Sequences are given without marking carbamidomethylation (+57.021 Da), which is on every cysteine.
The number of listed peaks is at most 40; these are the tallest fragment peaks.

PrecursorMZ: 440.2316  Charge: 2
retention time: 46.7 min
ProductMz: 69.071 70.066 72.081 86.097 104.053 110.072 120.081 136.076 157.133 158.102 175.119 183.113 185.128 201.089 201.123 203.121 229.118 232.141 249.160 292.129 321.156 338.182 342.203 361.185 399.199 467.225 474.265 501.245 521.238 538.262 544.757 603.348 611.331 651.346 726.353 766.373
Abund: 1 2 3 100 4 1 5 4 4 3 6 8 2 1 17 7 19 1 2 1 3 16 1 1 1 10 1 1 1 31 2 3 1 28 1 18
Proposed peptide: LDIAEYR (high)
PTMs: none
Formula: C39H62N10O13
Precursor mass error: -1.3 ppm
Explained intensity: 84%
Backbone bonds with an ion: 6 of 6
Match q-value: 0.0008
Stretches of unproven order: none
Annotation:
86.097 L/I immonium
538.262 y4
651.346 y5
229.118 b2
766.373 y6
201.123 a2
338.182 y2
467.225 y3
175.119 y1
136.076 Y immonium
157.133 internal-IA-CO
321.156 y2-NH3
185.128 internal-IA
342.203 b3
201.089 internal-AE
521.238 y4-NH3

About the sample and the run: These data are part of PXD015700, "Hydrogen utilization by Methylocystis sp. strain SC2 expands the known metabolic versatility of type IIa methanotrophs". The material is from Methylocystis hydrogenophila. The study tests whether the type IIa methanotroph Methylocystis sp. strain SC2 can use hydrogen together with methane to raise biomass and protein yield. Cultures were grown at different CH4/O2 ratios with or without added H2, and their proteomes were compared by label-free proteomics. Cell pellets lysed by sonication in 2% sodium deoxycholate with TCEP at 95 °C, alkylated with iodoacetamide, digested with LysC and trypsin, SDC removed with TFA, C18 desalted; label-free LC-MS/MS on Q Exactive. Sample details: strain: SC2; material: cells. Cleavage enzyme: trypsin. Tandem mass spectra were obtained on Q Exactive.